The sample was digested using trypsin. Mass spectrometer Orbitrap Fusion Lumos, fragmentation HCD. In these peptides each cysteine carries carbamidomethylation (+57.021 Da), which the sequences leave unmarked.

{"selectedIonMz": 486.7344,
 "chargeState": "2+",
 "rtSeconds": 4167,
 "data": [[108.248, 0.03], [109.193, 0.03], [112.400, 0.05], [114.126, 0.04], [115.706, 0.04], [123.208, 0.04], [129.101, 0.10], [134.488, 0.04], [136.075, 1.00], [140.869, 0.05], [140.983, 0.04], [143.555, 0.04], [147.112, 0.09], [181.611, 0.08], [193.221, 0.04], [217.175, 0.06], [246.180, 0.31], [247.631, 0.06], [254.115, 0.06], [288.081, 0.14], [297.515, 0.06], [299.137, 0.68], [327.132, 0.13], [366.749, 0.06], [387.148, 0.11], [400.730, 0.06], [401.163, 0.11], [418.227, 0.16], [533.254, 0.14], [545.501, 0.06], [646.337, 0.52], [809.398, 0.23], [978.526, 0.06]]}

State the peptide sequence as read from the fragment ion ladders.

Precursor m/z = 486.7344, charge = 2+, neutral mass = 971.454 Da.

y ions read from the C-terminal end; the starting point is water plus a proton (19.018):
y1 147.112: +128.094 = K
y2 246.180: +99.068 = V
y4 418.227: +172.047 = possibly D + G
y5 533.254: +115.027 = D
y6 646.337: +113.083 = L/I
y7 809.398: +163.061 = Y
Mass difference, last y ion to MH+: 163.06 = Y

What the steps support is YYLD[172.047]VK; they leave the rest open. I and L are not distinguished.

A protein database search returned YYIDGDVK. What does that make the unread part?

- GD: calculated 172.048, observed 172.047
The whole peptide comes to 971.460 Da, against 971.454 measured.

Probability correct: 99%
Annotation: y1-H2O (129.101), Y immonium (136.075), y1 (147.112), y2 (246.180), internal-DGD (288.081), a2 (299.137), b2 (327.132), internal-DGDV (387.148), internal-IDGD (401.163), y4 (418.227), y5 (533.254), y6 (646.337), y7 (809.398)